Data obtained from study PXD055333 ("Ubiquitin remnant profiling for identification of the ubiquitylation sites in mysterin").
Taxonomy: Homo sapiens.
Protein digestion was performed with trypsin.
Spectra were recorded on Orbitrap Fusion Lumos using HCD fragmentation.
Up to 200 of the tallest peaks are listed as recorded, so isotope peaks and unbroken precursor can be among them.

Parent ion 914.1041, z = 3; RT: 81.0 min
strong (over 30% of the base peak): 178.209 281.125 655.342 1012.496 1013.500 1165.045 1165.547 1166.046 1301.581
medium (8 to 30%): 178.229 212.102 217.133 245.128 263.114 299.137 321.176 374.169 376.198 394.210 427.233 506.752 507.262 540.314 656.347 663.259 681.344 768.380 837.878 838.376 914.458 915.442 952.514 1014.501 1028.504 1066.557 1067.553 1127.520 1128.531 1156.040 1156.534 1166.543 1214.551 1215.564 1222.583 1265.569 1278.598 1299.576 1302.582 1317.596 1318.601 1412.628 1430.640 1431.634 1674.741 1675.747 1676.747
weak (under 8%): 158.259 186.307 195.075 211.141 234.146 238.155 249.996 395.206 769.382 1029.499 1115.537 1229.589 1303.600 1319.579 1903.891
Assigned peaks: 234.146 is y2 +SK, 321.176 is y3 +S, 681.344 is y7, 768.380 is y8 +S, 1012.496 is y10 +PF, 506.752 is y10^2, 1127.520 is y11 +D, 1214.551 is y12 +S, 1301.581 is y13 +S, 1430.640 is y14 +E, 1674.741 is y16 +PF, 837.878 is y16^2, 1165.045 is y21^2, 212.102 is b2 +NP, 299.137 is b3 +S, 1066.557 is b9, 1412.628 is y14-H2O, 1156.040 is y21-H2O^2, 195.075 is b2-NH3, 281.125 is b3-H2O, 394.210 is b4-H2O, 217.133 is int(PF-CO), 245.128 is int(PF), 374.169 is int(PFE), 427.233 is int(PSK[GG]), 540.314 is int(LPSK[GG]), 655.342 is int(PSK[GG]LD), 663.259 is int(PFESSD), 656.347 is int(PSK[GG]LD) iso1, 769.382 is y8 iso1, 838.376 is y16^2 iso1, 1013.500 is y10 iso1, 1014.501 is y10 iso2, 1067.553 is b9 iso1, 1128.531 is y11 iso1, 1156.534 is y21-H2O^2 iso1, 1165.547 is y21^2 iso1, 1166.046 is y21^2 iso2, 1166.543 is y21^2 iso3, 1215.564 is y12 iso1, 1302.582 is y13 iso1, 1431.634 is y14 iso1, 1675.747 is y16 iso1, 1676.747 is y16 iso2
Proposed peptide: NPSLPSK[GG]LDPFESSDPFSSSSVSSK (confidence 0.99)
Elemental formula: C118H182N30O45; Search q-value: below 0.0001; Source protein: Epidermal growth factor receptor substrate 15-like 1 (EPS15L1, Q9UBC2); Residues whose order the peaks leave open: N1-P2, P5-D9, P10-F11, P16-F17, S19-V22, S24-K25